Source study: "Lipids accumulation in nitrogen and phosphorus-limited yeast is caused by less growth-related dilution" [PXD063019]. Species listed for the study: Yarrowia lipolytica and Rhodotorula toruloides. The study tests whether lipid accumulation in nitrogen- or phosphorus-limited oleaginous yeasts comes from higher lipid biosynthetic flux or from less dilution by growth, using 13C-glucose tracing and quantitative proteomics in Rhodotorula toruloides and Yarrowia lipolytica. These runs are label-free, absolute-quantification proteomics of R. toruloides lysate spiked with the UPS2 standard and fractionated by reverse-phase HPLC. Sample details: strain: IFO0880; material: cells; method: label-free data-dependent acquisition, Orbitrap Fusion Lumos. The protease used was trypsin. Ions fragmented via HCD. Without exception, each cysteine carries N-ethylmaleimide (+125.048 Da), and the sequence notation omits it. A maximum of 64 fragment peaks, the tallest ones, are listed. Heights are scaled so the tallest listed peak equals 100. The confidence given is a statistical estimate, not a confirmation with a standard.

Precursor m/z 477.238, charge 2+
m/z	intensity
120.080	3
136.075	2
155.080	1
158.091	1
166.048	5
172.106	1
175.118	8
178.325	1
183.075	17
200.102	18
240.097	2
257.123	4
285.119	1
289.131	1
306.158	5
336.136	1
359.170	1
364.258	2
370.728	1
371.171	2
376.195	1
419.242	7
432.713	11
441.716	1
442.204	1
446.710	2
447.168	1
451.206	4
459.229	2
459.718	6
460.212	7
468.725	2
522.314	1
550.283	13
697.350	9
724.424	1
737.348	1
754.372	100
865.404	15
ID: AQGFMLMR 0.99
PTMs: none; Formula: C41H68N12O10S2; Calculated monoisotopic mass: 952.4623 Da; Intensity explained: 80%; Bond coverage: 7 of 7; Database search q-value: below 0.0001; Neutral mass: 952.461 Da; Specificity: one end was not made by the enzyme; Order not shown by the fragments: none
Ions assigned:
  120.080 imm(F)
  158.091 y1-NH3
  172.106 a2
  175.118 y1
  183.075 b2-NH3
  200.102 b2
  240.097 b3-NH3
  257.123 b3
  289.131 y2-NH3
  306.158 y2
  336.136 int(GFM)
  419.242 y3
  441.716 y7^2
  468.725 precursor-NH3^2
  550.283 y4
  697.350 y5
  737.348 y6-NH3
  754.372 y6
  865.404 y7-NH3